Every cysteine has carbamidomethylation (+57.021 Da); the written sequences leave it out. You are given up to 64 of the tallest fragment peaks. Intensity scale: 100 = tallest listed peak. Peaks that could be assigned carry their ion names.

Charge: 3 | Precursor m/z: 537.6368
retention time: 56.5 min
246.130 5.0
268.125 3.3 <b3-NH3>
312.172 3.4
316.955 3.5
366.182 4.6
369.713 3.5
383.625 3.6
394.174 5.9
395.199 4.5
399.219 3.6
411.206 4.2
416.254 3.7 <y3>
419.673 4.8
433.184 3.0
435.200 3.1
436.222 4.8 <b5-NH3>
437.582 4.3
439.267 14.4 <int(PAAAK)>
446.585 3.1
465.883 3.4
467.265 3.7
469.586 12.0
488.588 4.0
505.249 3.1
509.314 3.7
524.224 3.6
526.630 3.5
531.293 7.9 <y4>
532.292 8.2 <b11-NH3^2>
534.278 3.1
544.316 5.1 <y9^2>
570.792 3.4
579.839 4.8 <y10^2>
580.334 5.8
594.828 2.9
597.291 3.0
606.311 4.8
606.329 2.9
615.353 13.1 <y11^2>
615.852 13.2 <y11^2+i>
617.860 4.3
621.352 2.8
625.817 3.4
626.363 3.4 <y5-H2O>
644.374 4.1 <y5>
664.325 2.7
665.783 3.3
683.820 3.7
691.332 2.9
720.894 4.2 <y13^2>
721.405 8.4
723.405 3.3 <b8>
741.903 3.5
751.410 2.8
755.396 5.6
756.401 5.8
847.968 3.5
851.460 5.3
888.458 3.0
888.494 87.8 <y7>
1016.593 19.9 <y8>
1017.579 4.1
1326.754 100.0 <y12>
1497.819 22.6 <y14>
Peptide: LGNPAAAKPFIDQIR [near certain, 99%]
Chemical formula: C73H119N21O20
Theoretical neutral mass: 1609.8940 Da
Mass error: -3.4 ppm
Share of listed intensity explained: 63%
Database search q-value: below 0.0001
Neutral mass: 1609.889 Da
Order not shown by the fragments: P9-F10, Q13-R15

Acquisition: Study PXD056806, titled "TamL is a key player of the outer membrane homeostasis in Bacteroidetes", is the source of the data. The specimen is from Flavobacterium johnsoniae. For digestion, trypsin was used. Recorded on timsTOF Pro.